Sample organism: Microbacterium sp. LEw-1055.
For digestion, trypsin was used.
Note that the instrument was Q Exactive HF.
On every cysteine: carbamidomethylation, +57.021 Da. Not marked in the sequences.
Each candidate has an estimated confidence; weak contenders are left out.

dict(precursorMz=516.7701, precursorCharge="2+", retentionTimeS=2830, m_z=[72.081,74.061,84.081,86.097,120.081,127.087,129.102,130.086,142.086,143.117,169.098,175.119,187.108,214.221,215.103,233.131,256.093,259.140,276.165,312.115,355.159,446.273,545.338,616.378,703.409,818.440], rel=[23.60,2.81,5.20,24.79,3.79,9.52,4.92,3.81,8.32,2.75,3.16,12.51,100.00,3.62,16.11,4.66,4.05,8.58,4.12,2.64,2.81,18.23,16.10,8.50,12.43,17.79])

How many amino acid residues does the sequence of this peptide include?
The peptide has 10 residues.

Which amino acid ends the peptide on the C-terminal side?
Arginine, i.e. R.

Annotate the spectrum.
175.119 = y1, 276.165 = y2, 446.273 = y4, 545.338 = y5, 616.378 = y6, 703.409 = y7, 818.440 = y8, 215.103 = b2, 259.140 = y2-NH3, 312.115 = b3-H2O, 187.108 = a2, 72.081 = Imm-V, 74.061 = Imm-T, 86.097 = Imm-L/I

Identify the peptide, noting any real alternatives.
DVDSAVGITR
Chance of being right: 0.99

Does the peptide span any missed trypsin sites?
No.

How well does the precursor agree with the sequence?
We calculate m/z 516.7696, so the error is +0.9 ppm.